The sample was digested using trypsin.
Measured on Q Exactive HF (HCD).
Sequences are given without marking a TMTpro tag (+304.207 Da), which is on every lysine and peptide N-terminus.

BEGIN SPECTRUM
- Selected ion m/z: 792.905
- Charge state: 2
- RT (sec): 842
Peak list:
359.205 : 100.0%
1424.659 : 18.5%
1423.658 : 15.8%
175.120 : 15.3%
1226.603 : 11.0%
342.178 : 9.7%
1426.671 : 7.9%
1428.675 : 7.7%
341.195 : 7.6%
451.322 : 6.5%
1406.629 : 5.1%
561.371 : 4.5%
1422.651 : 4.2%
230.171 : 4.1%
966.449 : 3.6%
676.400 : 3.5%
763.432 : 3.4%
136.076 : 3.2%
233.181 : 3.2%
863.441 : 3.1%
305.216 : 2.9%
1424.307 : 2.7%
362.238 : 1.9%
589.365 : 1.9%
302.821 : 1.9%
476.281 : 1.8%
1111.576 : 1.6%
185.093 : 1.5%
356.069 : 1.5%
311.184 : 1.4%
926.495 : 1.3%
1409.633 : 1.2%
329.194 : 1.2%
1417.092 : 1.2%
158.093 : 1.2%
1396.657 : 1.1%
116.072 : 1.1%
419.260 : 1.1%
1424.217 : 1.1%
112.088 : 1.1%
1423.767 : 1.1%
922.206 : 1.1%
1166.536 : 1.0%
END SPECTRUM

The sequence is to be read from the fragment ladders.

For precursor m/z 792.905 and charge 2+: neutral mass 1583.795 Da.

In the b series, reading runs from the N-terminus and begins at a proton (1.007):
b1 362.238: +361.231 = G with the terminal +304.21
b2 419.260: +57.022 = G
b3 476.281: +57.021 = G
b4 589.365: +113.084 = L/I
b5 676.400: +87.035 = S
b6 763.432: +87.032 = S
b7 926.495: +163.063 = Y
b9 1111.576: +185.081 = tentatively A + N, or G + Q, order unknown
b10 1226.603: +115.027 = D
Whole peptide (MH+, less water) minus the last b ion: 340.19 = a gap of unknown composition

That gives GGGLSSY(185.081 Da)D(340.19 Da); these steps do not settle the rest. Any L could be I.

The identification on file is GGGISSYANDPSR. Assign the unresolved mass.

185.081 = AN (calculated 185.080)
340.19 = PSR (calculated 340.186)
Whole peptide: calculated 1583.786 Da, measured 1583.795.

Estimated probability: 99%
Labelled peaks: 112.088 imm(R-NH3), 136.076 imm(Y), 158.093 y1-NH3+, 175.120 y1+, 185.093 internal-PS, 305.216 tag ion, 341.195 y3-H2O+, 342.178 y3-NH3+, 359.205 y3+, 362.238 b1+, 419.260 b2+, 476.281 b3+, 561.371 a4+, 589.365 b4+, 676.400 b5+, 763.432 b6+, 926.495 b7+, 1111.576 b9+, 1226.603 b10+